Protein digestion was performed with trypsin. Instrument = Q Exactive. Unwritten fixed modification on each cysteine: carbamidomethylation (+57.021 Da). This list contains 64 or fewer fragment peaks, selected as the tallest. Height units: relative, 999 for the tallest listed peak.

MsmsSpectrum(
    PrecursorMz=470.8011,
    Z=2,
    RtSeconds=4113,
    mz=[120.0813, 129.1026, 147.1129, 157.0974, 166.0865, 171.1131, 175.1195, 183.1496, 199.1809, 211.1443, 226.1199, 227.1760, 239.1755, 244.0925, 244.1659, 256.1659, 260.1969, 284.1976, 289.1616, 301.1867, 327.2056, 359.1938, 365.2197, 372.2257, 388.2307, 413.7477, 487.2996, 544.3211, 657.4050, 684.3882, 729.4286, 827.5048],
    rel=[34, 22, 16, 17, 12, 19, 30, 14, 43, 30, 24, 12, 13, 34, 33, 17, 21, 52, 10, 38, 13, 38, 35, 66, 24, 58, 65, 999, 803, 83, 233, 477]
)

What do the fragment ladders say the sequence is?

Taking the precursor at m/z 470.8011 with its charge of 2+, we get a neutral mass of 939.588 Da.

y-ion series, C-terminus onward, starting at 19.018 (water plus a proton):
y1 175.1195: +156.1017 = R
y2 289.1616: +114.0421 = N
y3 388.2307: +99.0691 = V
y4 487.2996: +99.0689 = V
y5 544.3211: +57.0215 = G
y6 657.4050: +113.0839 = L/I
y8 827.5048: +170.0998 = perhaps A + V, or G + L/I (order unknown)
Beyond the last y ion, up to the whole peptide (MH+): 113.09 = L/I

b ladder, read from the N-terminal end, beginning with a proton (1.007):
b2 171.1131: +170.1058 = perhaps A + V, or G + L/I (order unknown)
b3 284.1976: +113.0845 = L/I

Across the two ladders, b 171.1131 to the complement of y 827.5048: 57.02 = G

Answer: the peptide is LGIIGVVNR, with calculated mass 939.587 Da. Telling L from I takes more than these masses.

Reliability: 99%
Interpreted peaks: internal GV-CO at 129.1026 | internal GV at 157.0974 | b2 at 171.1131 | y1 at 175.1195 | internal II-CO at 199.1809 | internal II at 227.1760 | internal GVV at 256.1659 | b3 at 284.1976 | y2 at 289.1616 | y3 at 388.2307 | y4 at 487.2996 | y5 at 544.3211 | y6 at 657.4050 | y8 at 827.5048